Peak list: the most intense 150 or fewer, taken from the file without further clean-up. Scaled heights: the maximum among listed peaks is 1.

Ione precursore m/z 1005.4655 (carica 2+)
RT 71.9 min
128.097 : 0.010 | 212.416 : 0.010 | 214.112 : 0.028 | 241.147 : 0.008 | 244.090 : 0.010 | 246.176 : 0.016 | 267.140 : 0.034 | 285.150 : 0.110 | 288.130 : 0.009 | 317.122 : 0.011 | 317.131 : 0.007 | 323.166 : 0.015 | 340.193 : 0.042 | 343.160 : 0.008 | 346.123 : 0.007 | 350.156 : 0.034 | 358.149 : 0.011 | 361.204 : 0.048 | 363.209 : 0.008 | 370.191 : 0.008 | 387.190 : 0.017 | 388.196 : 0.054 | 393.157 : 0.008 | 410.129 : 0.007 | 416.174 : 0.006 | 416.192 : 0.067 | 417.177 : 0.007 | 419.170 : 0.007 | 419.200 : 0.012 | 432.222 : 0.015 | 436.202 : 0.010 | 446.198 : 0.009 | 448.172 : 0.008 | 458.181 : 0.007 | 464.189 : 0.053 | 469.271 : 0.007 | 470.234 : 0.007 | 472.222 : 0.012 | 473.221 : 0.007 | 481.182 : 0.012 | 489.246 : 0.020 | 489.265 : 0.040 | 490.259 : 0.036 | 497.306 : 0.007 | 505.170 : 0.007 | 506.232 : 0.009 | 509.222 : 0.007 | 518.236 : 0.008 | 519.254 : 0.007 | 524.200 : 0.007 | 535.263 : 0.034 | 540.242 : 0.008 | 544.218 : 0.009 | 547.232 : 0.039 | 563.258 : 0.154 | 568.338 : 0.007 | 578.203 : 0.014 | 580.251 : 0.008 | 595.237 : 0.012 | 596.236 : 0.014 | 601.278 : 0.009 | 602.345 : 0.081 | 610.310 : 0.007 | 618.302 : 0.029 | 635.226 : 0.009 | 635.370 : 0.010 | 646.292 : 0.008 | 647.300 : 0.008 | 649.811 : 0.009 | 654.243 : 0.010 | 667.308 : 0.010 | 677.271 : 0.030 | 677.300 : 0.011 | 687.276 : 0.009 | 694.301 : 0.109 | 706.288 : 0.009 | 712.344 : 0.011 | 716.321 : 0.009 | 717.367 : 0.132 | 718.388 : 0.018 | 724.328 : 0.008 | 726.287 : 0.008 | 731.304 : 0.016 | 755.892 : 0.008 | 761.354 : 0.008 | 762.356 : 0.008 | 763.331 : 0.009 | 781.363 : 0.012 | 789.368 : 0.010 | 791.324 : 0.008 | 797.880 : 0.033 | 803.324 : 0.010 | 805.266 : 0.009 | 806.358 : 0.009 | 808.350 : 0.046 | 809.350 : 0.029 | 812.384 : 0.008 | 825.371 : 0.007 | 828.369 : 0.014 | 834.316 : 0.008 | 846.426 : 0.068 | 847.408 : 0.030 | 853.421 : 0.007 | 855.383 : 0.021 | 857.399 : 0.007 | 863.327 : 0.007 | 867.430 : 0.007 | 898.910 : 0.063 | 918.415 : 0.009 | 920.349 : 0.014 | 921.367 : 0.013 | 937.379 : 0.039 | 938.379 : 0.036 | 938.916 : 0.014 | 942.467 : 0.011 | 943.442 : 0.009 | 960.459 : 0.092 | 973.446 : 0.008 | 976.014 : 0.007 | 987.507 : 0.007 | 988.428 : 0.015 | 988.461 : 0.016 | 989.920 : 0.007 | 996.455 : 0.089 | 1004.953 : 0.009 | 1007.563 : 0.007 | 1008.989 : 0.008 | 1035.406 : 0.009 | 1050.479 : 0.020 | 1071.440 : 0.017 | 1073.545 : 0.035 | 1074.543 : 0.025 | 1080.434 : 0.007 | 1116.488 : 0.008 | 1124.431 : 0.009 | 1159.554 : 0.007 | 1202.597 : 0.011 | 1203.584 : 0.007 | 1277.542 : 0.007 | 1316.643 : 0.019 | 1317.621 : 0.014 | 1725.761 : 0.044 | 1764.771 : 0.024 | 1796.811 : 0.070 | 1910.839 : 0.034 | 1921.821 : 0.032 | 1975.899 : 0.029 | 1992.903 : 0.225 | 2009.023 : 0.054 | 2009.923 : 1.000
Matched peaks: y2 = 246.176, y3 = 361.204, y4 = 489.265, y5 = 602.345, y6 = 717.367, y7 = 846.426, y8 = 960.459, y9 = 1073.545, y10 = 1202.597, y11 = 1316.643, y12(2+) = 724.328, y13(2+) = 797.880, y14 = 1725.761, y15 = 1796.811, y15(2+) = 898.910, y16 = 1910.839, b3 = 285.150, b4 = 416.192, b5 = 563.258, b6 = 694.301, b7 = 808.350, b8 = 937.379, b9 = 1050.479, b15 = 1764.771, y8-18 = 942.467, y8-17 = 943.442, y8-17(2+) = 472.222, y11-18(2+) = 649.811, y13-17(2+) = 789.368, b3-18 = 267.140, b6-17 = 677.271, b7-17 = 791.324, b8-17 = 920.349, p-18(2+) = 996.455, p = 2009.923, int(NE) = 244.090, int(QDV) = 343.160, int(FMN) = 393.157, int(MFMN) = 524.200, b7 isotope = 809.350, b8 isotope = 938.379, y9 isotope = 1074.543
Candidate sequences:
- VNAMFMNELNEDLQDVK | confident, 99%
Modified residues: none | Molecular formula: C85H136N22O30S2 | Calculated mass: 2008.9234 Da | Precursor error: -3.5 ppm | Share of listed intensity explained: 63% | Bonds covered: 15 of 16 | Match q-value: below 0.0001 | Residues the ladder does not order: V16-K17

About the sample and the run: Protease used: trypsin.